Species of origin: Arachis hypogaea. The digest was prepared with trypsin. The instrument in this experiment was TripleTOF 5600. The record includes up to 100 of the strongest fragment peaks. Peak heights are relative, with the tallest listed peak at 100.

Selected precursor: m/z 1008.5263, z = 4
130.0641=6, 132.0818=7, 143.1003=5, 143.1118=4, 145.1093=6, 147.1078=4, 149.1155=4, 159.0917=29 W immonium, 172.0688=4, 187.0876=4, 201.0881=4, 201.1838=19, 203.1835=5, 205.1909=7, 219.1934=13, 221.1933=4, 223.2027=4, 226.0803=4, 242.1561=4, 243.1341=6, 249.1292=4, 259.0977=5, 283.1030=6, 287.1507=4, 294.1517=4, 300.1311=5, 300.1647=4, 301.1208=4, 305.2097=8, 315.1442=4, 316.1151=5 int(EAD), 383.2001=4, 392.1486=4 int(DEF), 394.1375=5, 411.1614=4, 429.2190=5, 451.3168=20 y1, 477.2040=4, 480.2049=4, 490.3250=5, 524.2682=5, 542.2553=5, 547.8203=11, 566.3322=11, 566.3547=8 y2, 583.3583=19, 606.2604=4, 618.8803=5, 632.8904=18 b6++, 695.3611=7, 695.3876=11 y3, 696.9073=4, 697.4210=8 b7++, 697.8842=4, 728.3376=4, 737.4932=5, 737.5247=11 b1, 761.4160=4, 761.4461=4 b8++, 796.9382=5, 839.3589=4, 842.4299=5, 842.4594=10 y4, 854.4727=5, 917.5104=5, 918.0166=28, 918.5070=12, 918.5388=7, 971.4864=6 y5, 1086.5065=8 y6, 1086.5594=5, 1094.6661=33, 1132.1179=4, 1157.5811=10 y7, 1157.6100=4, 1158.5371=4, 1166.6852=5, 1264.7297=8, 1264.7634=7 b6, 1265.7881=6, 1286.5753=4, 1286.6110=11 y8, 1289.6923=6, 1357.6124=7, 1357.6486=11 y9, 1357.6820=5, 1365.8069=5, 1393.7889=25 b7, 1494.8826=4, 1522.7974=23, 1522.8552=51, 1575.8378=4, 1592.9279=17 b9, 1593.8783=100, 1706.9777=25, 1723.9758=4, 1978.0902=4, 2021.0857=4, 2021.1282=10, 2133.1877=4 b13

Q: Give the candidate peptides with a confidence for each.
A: {"(itraq8)-K(itraq8)IDDAIEQAIQWLDANQLAEADEFEDK(itraq8)": "firm"}

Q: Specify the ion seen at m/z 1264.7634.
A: For m/z 1264.7634, the assignment is b6: the first 6 residues (KIDDAI), charge 1+.

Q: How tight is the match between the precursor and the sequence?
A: We calculate m/z 1008.5308, so the error is -4.4 ppm.

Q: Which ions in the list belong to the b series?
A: b1, b6, b7, b8, b9 and b13.